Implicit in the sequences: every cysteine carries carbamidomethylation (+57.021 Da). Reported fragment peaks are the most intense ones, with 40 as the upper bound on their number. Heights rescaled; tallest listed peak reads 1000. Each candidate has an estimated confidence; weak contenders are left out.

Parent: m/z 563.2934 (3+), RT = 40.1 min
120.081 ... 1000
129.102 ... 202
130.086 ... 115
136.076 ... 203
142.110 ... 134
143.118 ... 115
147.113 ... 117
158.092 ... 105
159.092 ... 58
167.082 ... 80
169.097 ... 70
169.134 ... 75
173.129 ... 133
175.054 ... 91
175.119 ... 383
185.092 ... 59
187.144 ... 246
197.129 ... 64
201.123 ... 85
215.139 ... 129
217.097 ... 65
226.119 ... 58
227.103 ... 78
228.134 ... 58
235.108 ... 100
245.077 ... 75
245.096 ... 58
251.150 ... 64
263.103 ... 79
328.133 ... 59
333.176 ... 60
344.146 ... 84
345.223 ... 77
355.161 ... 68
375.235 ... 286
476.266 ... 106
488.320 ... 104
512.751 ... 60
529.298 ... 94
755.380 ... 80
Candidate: (+43.01)-AILHNYMENAITVR (prob. 0.40)
Measured neutral mass: 1686.858 Da
Annotated peaks:
120.081 ... 1000 "?"
129.102 ... 202 "?"
130.086 ... 115 "?"
136.076 ... 203 "Imm-Y"
142.110 ... 134 "?"
143.118 ... 115 "?"
147.113 ... 117 "?"
158.092 ... 105 "y1-NH3"
159.092 ... 58 "?"
167.082 ... 80 "?"
169.097 ... 70 "?"
169.134 ... 75 "?"
173.129 ... 133 "?"
175.054 ... 91 "?"
175.119 ... 383 "y1"
185.092 ... 59 "?"
187.144 ... 246 "?"
197.129 ... 64 "?"
201.123 ... 85 "?"
215.139 ... 129 "?"
217.097 ... 65 "?"
226.119 ... 58 "?"
227.103 ... 78 "?"
228.134 ... 58 "b2"
235.108 ... 100 "?"
245.077 ... 75 "?"
245.096 ... 58 "?"
251.150 ... 64 "?"
263.103 ... 79 "?"
328.133 ... 59 "?"
333.176 ... 60 "?"
344.146 ... 84 "?"
345.223 ... 77 "?"
355.161 ... 68 "?"
375.235 ... 286 "y3"
476.266 ... 106 "?"
488.320 ... 104 "y4"
512.751 ... 60 "?"
529.298 ... 94 "?"
755.380 ... 80 "b6"

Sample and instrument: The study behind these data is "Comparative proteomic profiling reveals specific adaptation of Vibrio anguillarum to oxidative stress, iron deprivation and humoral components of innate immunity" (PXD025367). The sample: organism: Vibrio anguillarum. Enzyme: trypsin. Instrument = Q Exactive; fragmentation = HCD.